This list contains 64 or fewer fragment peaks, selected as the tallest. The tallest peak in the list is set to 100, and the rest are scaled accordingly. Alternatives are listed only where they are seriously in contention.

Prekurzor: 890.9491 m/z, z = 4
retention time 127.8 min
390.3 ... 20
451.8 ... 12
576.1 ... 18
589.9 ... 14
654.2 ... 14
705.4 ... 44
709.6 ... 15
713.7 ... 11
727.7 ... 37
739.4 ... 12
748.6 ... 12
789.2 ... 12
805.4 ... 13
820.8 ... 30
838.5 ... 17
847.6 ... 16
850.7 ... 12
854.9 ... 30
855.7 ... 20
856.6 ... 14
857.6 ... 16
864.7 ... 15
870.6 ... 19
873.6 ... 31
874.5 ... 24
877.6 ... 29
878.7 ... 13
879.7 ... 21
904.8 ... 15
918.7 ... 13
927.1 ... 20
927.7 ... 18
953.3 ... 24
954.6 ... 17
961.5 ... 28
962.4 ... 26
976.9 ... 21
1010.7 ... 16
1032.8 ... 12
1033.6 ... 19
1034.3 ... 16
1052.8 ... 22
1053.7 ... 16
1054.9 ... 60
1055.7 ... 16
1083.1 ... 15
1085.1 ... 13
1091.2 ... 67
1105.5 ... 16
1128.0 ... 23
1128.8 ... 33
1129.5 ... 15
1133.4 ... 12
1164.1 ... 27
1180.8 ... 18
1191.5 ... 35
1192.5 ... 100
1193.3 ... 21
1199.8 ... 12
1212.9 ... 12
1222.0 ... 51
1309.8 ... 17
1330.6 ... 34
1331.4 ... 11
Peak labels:
m/z 451.8: b7++
m/z 589.9: b9++
m/z 654.2: b11++
m/z 727.7: b12++
m/z 748.6: y12++
m/z 805.4: y13++
m/z 820.8: b13++
m/z 838.5: y7
m/z 854.9: y14++
m/z 877.6: b14++
m/z 904.8: y15++
m/z 927.1: b15++
m/z 953.3: y8
m/z 961.5: y16++
m/z 976.9: b16++
m/z 1033.6: b17++
m/z 1052.8: y26+++ or y9
m/z 1054.9: y17++
m/z 1128.0: y18++
m/z 1191.5: b19++
m/z 1192.5: y20++
m/z 1309.8: y11
m/z 1330.6: y22++
Peptide matches:
#1 YQNKRPDYIGAFWNVVNWEKVDELYNATK (confidence 0.99)
Elemental formula: C165H238N42O47
Calculated mass: 3559.7525 Da
Matched intensity: 44%
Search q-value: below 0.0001
From protein: Superoxide dismutase [Mn/Fe] 1 (sodA, P0A0J1)
Taxon: Staphylococcus aureus
Measured neutral mass: 3559.767 Da

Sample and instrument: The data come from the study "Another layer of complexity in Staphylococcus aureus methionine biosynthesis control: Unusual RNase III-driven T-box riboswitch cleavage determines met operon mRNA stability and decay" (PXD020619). Origin (species): Staphylococcus aureus subsp. aureus str. Newman. Glass-bead lysis, TCEP reduction, iodoacetamide alkylation, tryptic in-solution digest, C18 ZipTip desalting; nanoLC (20 cm C18, 180 min acetonitrile gradient) on Orbitrap Elite/Velos Pro, full scan at 60,000 resolution, top-20 CID MS/MS in ion trap. The digesting enzyme was trypsin. Fragmentation was carried out by CID. The fragment scans are low resolution (about ±0.5 m/z).